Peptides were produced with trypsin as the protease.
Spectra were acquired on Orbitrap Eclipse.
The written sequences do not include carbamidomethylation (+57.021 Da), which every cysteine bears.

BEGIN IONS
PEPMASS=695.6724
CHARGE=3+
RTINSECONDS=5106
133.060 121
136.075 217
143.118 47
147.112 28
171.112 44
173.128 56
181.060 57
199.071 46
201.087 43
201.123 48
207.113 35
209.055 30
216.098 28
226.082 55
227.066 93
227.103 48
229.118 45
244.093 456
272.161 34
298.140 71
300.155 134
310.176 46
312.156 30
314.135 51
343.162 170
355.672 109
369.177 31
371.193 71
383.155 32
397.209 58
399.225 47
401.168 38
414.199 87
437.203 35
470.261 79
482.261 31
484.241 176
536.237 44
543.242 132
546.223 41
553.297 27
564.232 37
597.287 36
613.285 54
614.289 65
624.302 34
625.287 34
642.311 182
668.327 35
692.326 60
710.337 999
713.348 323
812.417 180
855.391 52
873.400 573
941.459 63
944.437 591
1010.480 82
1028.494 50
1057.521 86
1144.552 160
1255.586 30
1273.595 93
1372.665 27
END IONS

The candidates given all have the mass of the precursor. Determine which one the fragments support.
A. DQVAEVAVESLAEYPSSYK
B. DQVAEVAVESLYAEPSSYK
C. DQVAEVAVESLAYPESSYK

DQVAEVAVESLAYPESSYK (C).

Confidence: 0.99
Fragment ions: 147.112 y1 +K, 310.176 y2 +Y, 397.209 y3 +S, 484.241 y4 +S, 613.285 y5 +E, 710.337 y6 +P, 355.672 y6++, 873.400 y7 +Y, 437.203 y7++, 944.437 y8 +A, 1057.521 y9 +L, 1144.552 y10 +S, 1273.595 y11 +E, 1372.665 y12 +V, 244.093 b2 +DQ, 343.162 b3 +V, 414.199 b4 +A, 543.242 b5 +E, 642.311 b6 +V, 713.348 b7 +A, 812.417 b8 +V, 941.459 b9 +E, 1028.494 b10 +S, 298.140 y5-H2O++, 692.326 y6-H2O, 855.391 y7-H2O, 1255.586 y11-H2O, 226.082 b2-H2O, 227.066 b2-NH3, 624.302 b6-H2O, 625.287 b6-NH3, 1010.480 b10-H2O, 216.098 a2, 143.118 int VA-CO, 171.112 int VA, 173.128 int SL-CO, 201.087 int AE, 201.123 int SL, 227.103 int PE, 229.118 int EV, 272.161 int SLA, 300.155 int VAE, 314.135 int PES, 371.193 int AEVA, 399.225 int VAEV, 401.168 int PESS, 564.232 int PESSY, 136.075 imm Y